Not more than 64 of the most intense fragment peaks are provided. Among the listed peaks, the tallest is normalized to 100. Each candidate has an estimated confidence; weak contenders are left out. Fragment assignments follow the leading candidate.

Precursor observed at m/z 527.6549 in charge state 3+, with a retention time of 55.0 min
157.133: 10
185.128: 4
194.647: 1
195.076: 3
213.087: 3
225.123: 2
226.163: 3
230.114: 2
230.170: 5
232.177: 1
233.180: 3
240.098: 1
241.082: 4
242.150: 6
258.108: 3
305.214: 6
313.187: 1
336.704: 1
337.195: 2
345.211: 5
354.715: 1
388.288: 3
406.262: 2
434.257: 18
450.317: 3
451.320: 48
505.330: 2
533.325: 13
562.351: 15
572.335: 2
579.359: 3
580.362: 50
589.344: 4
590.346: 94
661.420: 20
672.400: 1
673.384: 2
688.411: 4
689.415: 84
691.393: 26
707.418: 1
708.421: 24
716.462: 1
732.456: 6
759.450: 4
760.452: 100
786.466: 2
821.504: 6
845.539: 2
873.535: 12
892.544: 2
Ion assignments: [(451.320, "y_1"), (226.163, "y_1^2"), (580.362, "y_2"), (708.421, "y_3"), (354.715, "y_3^2"), (821.504, "y_4"), (892.544, "y_5"), (434.257, "b_1"), (533.325, "b_2"), (590.346, "b_3"), (689.415, "b_4"), (760.452, "b_5"), (873.535, "b_6"), (691.393, "y_3-NH3"), (572.335, "b_3-H2O"), (406.262, "a_1"), (505.330, "a_2"), (562.351, "a_3"), (661.420, "a_4"), (732.456, "a_5"), (845.539, "a_6"), (157.133, "internal AL-CO"), (185.128, "internal AL"), (230.114, "internal QE-CO"), (240.098, "internal QE-H2O"), (242.150, "internal LQ"), (258.108, "internal QE"), (313.187, "internal ALQ"), (305.214, "cleaved tag")]
Ranking:
1) (+304.21)-EVGVALQEK(+304.21) (secure)
Mods: a TMTpro tag on the N-terminus and a TMTpro tag on K9; Chemical formula: C58[13C]14H123N13[15N]4O21; Theoretical neutral mass: 1579.9431 Da; Error: -0.1 ppm; Share of listed intensity explained: 91%; Backbone bonds with an ion: 8 of 8; Precursor neutral mass: 1579.943 Da

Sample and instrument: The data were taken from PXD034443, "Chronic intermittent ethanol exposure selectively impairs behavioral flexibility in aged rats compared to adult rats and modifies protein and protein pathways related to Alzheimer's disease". Species sampled: Rattus norvegicus. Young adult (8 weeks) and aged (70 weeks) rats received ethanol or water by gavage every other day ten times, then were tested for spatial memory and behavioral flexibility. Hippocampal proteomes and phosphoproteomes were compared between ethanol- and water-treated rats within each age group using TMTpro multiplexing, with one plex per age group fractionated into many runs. Recorded for this sample: material: hippocampus; time: aged (70 weeks old at start); tmt mix: ethanol gavage and water gavage rats; fraction: 24. Digestion: trypsin. Mass spectrometer: Q Exactive HF.